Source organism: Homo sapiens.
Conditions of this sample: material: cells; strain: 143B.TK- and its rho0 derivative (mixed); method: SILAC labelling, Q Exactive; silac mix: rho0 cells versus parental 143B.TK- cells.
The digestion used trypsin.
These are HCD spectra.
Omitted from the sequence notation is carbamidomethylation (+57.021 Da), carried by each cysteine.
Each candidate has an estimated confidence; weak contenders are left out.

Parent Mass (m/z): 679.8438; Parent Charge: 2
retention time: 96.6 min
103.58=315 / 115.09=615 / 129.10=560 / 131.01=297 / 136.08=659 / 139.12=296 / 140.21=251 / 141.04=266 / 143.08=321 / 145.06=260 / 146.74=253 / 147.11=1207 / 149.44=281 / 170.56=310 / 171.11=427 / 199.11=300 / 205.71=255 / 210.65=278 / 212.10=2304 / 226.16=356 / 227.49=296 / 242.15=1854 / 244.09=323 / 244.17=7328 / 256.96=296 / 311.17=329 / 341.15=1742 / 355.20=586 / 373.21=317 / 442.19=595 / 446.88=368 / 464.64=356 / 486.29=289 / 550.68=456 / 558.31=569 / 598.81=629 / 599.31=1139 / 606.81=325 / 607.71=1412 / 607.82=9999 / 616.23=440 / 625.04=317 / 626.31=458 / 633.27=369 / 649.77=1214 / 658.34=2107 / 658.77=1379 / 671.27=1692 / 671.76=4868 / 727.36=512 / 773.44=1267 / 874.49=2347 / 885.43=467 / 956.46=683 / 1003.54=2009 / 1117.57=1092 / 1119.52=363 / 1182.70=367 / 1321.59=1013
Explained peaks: 147.11 = y1, 244.17 = y2, 373.21 = y3, 486.29 = y4, 773.44 = y7, 874.49 = y8, 1003.54 = y9, 1117.57 = y10, 607.82 = y11++, 145.06 = b1, 129.10 = y1-H2O, 226.16 = y2-H2O, 355.20 = y3-H2O, 598.81 = y11-H2O++, 599.31 = y11-NH3++, 212.10 = int(PN), 244.09 = int(NE), 341.15 = int(PNE), 442.19 = int(PNET)
Top candidate: [+43.0058]-TPNETTSVLEPK
Estimated probability: 99%
Competing matches: none
Modified residues: carbamylation on the N-terminus
Formula: C57H95N15O23
Monoisotopic mass: 1357.6725 Da
Mass error: +0.4 ppm
Explained intensity: 55%
From protein: Arginine/serine-rich protein PNISR (PNISR, Q8TF01)
Protein positions: 485-496